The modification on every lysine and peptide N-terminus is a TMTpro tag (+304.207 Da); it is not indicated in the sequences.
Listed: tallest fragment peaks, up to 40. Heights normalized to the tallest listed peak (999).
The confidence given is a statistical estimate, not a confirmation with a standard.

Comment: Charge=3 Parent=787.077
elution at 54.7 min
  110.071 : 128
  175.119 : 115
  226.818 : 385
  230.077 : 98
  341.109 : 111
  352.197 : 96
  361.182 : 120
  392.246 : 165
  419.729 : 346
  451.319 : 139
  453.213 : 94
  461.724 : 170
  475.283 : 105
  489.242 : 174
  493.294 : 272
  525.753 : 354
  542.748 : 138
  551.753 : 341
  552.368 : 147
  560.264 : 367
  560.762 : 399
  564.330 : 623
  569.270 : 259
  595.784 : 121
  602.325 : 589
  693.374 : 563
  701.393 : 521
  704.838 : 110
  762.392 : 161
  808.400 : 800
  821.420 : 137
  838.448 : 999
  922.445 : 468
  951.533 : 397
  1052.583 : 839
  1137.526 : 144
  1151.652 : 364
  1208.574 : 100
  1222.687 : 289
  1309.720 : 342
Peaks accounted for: 175.119 y1 +R, 361.182 y3 +GE, 489.242 y4 +Q, 602.325 y5 +L, 701.393 y6 +V, 838.448 y7 +H, 419.729 y7++, 951.533 y8 +I, 1052.583 y9 +T, 1151.652 y10 +V, 1222.687 y11 +A, 1309.720 y12 +S, 392.246 b1 +S, 493.294 b2 +T, 564.330 b3 +A, 693.374 b4 +E, 808.400 b5 +D, 922.445 b6 +N, 1137.526 b8 +QS, 1208.574 b9 +A, 821.420 y7-NH3, 475.283 b2-H2O, 230.077 internal DN, 352.197 internal TIH, 110.071 imm(H)
Proposed peptide: STAEDNQSAVTIHVLQGER (confidence 0.99)
Explained intensity: 73%
Backbone bonds with an ion: 17 of 18
Neutral mass: 2358.209 Da
Cleavage: one end was not made by the enzyme

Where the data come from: Protein cleavage by trypsin. MS used: Orbitrap Fusion Lumos.